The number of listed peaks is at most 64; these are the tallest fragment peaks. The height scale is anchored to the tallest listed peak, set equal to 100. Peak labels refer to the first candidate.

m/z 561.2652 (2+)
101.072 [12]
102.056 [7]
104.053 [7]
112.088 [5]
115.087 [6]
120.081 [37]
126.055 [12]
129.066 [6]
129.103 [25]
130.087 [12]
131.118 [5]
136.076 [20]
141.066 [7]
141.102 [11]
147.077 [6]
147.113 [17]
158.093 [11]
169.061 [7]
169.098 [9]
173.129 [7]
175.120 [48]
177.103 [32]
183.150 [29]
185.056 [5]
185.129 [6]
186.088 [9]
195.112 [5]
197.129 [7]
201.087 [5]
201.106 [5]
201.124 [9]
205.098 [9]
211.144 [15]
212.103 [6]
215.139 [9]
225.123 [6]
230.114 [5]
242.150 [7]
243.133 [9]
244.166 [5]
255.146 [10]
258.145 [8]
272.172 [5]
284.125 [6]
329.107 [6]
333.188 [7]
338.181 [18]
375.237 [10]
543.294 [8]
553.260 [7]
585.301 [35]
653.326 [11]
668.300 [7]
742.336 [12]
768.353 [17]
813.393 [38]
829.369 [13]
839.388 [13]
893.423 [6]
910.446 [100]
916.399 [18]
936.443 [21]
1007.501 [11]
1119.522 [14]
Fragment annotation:
y1	175.120
y3	375.237
y5	653.326
y6	768.353
y7	839.388
y8	936.443
b2	186.088
b2-NH3	169.061
a2	158.093
a3	255.146
int. PAD	284.125
imm R-NH3	112.088
imm Y	136.076
Suggested sequence: ANPADYDSLR
How sure: 99%
Modifications: none; Chemical formula: C47H72N14O18; Calculated monoisotopic mass: 1120.5149 Da; Precursor error: +0.8 ppm; From protein: Nesprin-2 (SYNE2, Q8WXH0); Protein positions: 3809-3818; Protein's organism: Homo sapiens; Specificity: one end was not made by the enzyme

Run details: The specimen is from Homo sapiens. The sample: strain: HCT116 RAD21-mAID-mClover OsTIR1; material: chromatin-bound protein immunoprecipitate. For digestion, trypsin was used. Acquired on Q Exactive. Peaks come from MaxQuant's processed lists, in which most multiply charged fragments are given as 1+.